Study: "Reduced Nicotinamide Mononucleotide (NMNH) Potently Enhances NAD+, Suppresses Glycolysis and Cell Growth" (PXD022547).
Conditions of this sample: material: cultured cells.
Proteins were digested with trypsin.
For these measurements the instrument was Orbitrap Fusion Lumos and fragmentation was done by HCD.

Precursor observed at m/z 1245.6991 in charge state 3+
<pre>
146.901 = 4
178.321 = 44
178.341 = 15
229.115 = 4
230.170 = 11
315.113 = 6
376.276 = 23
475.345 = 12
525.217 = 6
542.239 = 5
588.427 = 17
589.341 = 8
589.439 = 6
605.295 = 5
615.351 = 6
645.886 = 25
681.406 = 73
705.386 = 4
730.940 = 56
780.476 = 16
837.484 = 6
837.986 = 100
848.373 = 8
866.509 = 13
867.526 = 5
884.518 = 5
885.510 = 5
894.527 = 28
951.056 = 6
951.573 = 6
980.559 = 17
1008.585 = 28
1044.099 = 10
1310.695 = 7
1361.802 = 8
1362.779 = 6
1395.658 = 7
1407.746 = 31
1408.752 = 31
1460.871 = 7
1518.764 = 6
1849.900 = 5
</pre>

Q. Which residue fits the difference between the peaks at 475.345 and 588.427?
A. The gap is 113.082, which matches leucine or isoleucine (L/I), residue mass 113.084.

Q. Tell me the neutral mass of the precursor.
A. M = (m/z − 1.00728) × 3 = 3734.075 Da.

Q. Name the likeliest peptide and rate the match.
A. [TMT6plex]-DK[TMT6plex]TISSSLAVVDLIDAIQPGC[Carbamidomethyl]INYDLVK[TMT6plex] (99%)

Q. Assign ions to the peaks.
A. 376.276 is y1, 475.345 is y2, 588.427 is y3, 866.509 is y5, 980.559 is y6, 1310.695 is y9, 1407.746 is y10, 589.341 is b7²⁺, 645.886 is b8²⁺, 1361.802 is b9, 681.406 is b9²⁺, 1460.871 is b10, 730.940 is b10²⁺, 780.476 is b11²⁺, 837.986 is b12²⁺, 894.527 is b13²⁺, 1008.585 is b15²⁺, 1044.099 is b16²⁺, 315.113 is internal PGC[Carbamidomethyl], 542.239 is internal PGC[Carbamidomethyl]IN, 230.170 is intact tag, 1408.752 is y10 M+1

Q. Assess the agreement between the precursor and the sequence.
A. By calculation the m/z is 1245.7001, which means an error of -0.8 ppm.

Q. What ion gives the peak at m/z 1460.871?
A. For m/z 1460.871, the assignment is b10: the first 10 residues (DKTISSSLAV), charge 1+.